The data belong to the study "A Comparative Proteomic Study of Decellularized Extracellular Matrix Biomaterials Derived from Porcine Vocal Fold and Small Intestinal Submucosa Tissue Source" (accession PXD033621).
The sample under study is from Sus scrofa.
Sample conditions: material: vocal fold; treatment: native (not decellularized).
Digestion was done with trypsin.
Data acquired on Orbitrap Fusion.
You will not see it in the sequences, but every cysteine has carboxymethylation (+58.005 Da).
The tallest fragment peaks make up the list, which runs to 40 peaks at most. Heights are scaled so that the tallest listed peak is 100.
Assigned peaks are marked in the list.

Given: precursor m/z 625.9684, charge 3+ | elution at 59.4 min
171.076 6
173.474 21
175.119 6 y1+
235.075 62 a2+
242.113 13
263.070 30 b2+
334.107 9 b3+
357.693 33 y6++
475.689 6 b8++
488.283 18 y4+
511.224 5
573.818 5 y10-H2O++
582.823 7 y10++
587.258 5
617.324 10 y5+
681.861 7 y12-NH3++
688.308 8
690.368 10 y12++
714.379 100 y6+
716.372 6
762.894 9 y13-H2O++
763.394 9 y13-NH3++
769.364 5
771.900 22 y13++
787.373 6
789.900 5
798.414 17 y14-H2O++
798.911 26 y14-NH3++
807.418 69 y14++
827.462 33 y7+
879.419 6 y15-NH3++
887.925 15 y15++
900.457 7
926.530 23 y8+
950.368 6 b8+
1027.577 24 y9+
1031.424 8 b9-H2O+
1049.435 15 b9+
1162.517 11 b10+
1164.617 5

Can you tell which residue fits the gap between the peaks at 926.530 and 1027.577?
The residue matching the gap of 101.047 is threonine (T), residue mass 101.048.

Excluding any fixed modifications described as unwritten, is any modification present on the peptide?
No.

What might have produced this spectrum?
1. TCAYTNHTVLPEALER (firm, 99%)